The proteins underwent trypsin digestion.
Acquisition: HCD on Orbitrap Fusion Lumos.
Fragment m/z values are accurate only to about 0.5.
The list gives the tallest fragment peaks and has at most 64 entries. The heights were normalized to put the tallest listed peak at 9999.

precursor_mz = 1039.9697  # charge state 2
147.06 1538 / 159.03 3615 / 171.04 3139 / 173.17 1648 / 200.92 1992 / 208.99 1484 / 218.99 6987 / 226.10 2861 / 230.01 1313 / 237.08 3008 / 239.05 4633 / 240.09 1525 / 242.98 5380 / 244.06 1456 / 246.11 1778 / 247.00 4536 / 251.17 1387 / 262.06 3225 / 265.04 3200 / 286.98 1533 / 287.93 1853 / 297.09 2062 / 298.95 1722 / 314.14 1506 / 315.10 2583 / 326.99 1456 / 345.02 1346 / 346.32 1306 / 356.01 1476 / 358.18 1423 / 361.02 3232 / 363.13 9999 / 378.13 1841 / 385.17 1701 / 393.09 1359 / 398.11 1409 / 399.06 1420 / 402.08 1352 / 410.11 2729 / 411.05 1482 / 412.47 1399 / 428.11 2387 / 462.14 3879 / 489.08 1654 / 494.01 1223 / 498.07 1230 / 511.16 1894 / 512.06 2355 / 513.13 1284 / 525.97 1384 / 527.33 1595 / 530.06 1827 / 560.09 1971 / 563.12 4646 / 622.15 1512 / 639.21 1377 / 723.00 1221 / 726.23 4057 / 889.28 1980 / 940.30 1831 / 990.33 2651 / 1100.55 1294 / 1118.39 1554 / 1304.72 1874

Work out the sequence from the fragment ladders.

The uncharged mass of the precursor at m/z 1039.9697 (2+) is 2077.925 Da.

The y-ion series, read from the C-terminus, with a start of 19.018 (water plus a proton):
y1 147.06: +128.04 = K/Q
y2 262.06: +115.00 = D
y3 363.13: +101.07 = T
y4 462.14: +99.01 = V
y5 563.12: +100.98 = T
y6 726.23: +163.11 = Y
y7 889.28: +163.05 = Y
y8 990.33: +101.05 = T
y9 1118.39: +128.06 = K/Q
Taking the last y ion from MH+ leaves 960.54 = an unread stretch

Beginning at a proton (1.007), read the b ions from the N-terminus:
b2 247.00: +245.99 = a gap, perhaps D + M, or F + V, or M(+15.99) + V
b3 361.02: +114.02 = N
b4 489.08: +128.06 = K/Q
b5 560.09: +71.01 = A

Across the two ladders, b 560.09 to the complement of y 1118.39: 401.46 = an unread stretch

The steps fix {245.99}N(K/Q)A{401.46}(K/Q)TYYTVTD(K/Q), where a mass stands for residues that they leave open.

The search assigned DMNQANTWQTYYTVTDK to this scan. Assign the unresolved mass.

245.99 Da is DM, whose residues add up to 246.067.
401.46 Da is NTW, whose residues add up to 401.170.
The peptide's calculated mass is 2077.905 Da.

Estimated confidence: 99%
Annotated peaks:
  147.06 y1
  159.03 immonium W
  218.99 a2
  247.00 b2
  262.06 y2
  345.02 y3-18
  361.02 b3
  363.13 y3
  462.14 y4
  489.08 b4
  560.09 b5
  563.12 y5
  726.23 y6
  889.28 y7
  990.33 y8
  1118.39 y9